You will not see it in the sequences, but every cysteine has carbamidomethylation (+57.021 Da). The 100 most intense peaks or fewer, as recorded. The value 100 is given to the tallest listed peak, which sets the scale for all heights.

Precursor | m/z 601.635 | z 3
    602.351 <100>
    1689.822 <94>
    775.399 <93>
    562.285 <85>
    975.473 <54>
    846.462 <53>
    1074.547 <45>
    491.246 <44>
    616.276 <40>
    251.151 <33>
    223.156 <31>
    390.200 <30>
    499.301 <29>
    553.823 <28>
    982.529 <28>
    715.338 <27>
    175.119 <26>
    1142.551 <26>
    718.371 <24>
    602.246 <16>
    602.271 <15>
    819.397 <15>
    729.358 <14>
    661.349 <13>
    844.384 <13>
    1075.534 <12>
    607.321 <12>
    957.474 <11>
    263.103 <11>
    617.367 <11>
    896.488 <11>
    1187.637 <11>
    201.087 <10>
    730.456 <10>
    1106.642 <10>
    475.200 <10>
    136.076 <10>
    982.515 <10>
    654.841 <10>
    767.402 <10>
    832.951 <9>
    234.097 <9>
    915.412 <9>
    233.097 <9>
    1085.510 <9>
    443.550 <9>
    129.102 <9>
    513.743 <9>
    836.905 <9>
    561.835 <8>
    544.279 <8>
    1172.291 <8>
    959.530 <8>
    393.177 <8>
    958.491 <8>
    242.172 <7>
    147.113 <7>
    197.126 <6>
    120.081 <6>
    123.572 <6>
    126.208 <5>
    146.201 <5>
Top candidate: IN(deam)YSHLVEAGGVATGGEK
Match probability: 95%
Monoisotopic mass: 1801.8846 Da
Intensity explained: 54%
Organism: Trichoplusia ni
Observed mass: 1801.883 Da
Order taken from the database: N2-H5, G15-E17
Ion assignments:
147.113  y1
390.200  y4
491.246  y5
562.285  y6
661.349  y7
718.371  y8
775.399  y9
975.473  y11
1074.547  y12
1187.637  y13
1689.822  y17
616.276  b5
729.358  b6
957.474  b8
1142.551  b11
129.102  y1-H2O
544.279  y6-H2O
836.905  y17-NH3²⁺
201.087  internal-EA
223.156  internal-HL-CO
251.151  internal-HL
136.076  imm Y

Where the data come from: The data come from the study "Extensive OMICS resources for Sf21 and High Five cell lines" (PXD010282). The study's record names Spodoptera frugiperda and Trichoplusia ni. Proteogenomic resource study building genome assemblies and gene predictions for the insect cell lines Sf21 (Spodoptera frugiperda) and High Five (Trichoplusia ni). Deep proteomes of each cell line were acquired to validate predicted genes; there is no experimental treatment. Experimental condition: strain: High Five; material: cells; extract: tryptic peptides, high pH reversed-phase prefractionated; method: MaxQuant Andromeda peak list, HCD FTMS. Digestion was done with trypsin. Fragment m/z values are singly charged equivalents where a charge could be assigned, and as recorded otherwise.